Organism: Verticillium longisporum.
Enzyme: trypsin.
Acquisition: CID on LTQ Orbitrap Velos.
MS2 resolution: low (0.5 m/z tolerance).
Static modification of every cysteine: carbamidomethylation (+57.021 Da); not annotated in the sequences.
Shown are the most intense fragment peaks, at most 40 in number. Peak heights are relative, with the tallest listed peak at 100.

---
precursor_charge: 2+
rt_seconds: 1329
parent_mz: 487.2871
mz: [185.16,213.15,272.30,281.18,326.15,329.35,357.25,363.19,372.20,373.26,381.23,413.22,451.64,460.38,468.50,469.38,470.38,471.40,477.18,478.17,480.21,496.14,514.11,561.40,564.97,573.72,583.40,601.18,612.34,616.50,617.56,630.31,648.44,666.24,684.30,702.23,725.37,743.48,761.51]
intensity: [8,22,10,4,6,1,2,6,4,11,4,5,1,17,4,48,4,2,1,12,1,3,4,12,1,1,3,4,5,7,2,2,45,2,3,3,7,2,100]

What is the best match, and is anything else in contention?
VIISTSTPR (0.99)

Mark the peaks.
272.30 = y2 +PR, 373.26 = y3 +T, 460.38 = y4 +S, 561.40 = y5 +T, 281.18 = y5++, 648.44 = y6 +S, 761.51 = y7 +I, 381.23 = y7++, 213.15 = b2 +VI, 326.15 = b3 +I, 413.22 = b4 +S, 601.18 = b6 +TS, 702.23 = b7 +T, 743.48 = y7-H2O, 583.40 = b6-H2O, 684.30 = b7-H2O, 185.16 = a2, 478.17 = prec-H2O++

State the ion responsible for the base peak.
The signal at m/z 761.51 is annotated y7: the last 7 residues (ISTSTPR), charge 1+.

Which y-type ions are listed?
y2, y3, y4, y5, y6 and y7.